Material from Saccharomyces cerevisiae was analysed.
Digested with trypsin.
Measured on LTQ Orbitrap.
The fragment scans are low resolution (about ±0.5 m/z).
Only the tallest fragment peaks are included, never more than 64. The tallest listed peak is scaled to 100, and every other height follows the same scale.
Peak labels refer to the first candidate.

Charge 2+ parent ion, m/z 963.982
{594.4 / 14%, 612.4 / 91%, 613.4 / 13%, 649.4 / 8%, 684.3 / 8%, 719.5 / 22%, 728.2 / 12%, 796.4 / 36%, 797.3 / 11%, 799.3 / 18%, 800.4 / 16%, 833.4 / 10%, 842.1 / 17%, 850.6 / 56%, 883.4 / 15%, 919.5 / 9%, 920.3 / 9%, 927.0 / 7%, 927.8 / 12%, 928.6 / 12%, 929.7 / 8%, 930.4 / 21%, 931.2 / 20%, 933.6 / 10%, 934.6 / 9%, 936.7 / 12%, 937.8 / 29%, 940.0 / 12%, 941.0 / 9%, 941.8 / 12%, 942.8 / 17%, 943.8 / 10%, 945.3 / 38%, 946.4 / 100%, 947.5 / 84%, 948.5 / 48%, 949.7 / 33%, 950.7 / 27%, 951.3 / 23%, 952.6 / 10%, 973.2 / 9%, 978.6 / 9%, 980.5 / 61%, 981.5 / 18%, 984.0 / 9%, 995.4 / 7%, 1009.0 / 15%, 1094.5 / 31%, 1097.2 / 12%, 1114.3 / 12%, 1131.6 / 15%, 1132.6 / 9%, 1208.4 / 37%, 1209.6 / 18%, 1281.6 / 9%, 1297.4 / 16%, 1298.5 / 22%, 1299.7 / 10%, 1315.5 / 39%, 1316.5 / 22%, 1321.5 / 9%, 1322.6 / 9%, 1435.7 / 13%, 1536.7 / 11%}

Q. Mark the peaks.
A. {"y6": 612.4, "y8": 796.4, "y9": 883.4, "y10": 980.5, "y11": 1094.5, "y12": 1208.4, "y13": 1321.5, "y14": 1435.7, "y15": 1536.7, "y16++": 850.6, "b6": 719.5, "b7": 833.4, "b10": 1131.6, "b12": 1315.5, "y6-H2O": 594.4, "b8-NH3": 930.4, "b12-H2O": 1297.4, "b12-NH3": 1298.5, "a8": 919.5, "y6 isotope": 613.4, "y8 isotope": 797.3, "y10 isotope": 981.5, "b10 isotope": 1132.6, "y12 isotope": 1209.6, "b12-NH3 isotope": 1299.7, "b12 isotope": 1316.5, "y13 isotope": 1322.6}

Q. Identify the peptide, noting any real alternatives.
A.
1) NIYTNINNPSPSPPPSSK (prob. 99%)

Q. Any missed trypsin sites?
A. It has none.

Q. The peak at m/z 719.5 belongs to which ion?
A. Peak m/z 719.5 -> b6: the first 6 residues (NIYTNI), charge 1+.